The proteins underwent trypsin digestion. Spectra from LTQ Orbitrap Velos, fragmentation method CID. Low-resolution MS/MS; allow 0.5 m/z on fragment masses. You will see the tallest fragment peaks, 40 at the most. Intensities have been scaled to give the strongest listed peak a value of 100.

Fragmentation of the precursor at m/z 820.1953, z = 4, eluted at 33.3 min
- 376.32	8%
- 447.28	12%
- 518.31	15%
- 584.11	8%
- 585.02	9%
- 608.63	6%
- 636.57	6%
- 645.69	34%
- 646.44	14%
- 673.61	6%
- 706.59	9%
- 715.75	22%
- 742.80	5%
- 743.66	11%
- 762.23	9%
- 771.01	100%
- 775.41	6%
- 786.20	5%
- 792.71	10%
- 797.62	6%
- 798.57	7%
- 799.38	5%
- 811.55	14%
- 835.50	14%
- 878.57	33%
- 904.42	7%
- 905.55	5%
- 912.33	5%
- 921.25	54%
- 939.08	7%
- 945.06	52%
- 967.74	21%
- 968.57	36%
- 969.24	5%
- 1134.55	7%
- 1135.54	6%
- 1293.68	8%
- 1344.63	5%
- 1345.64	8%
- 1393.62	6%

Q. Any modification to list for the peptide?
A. Yes. Modification(s): a TMT 6/10/11-plex tag on the N-terminus and a TMT 6/10/11-plex tag on K25.

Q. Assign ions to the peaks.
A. b22^3 = 921.25; b24^3 = 968.57; b15^3 = 645.69; b21^3 = 878.57; b17^3 = 715.75; b15^2 = 967.74; y3 = 518.31; b5 = 811.55; b20^3 = 835.50; y2 = 447.28; b8^2 = 585.02; y1 = 376.32; y6 = 904.42; y8 = 1134.55; y8 13C = 1135.54; y5 = 775.41; y10 = 1344.63; y6 13C = 905.55

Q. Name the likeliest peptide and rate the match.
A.
- [+229.1629]-VTRPQELDLTTHQGQPITEEEQAAK[+229.1629] (confidence 99%)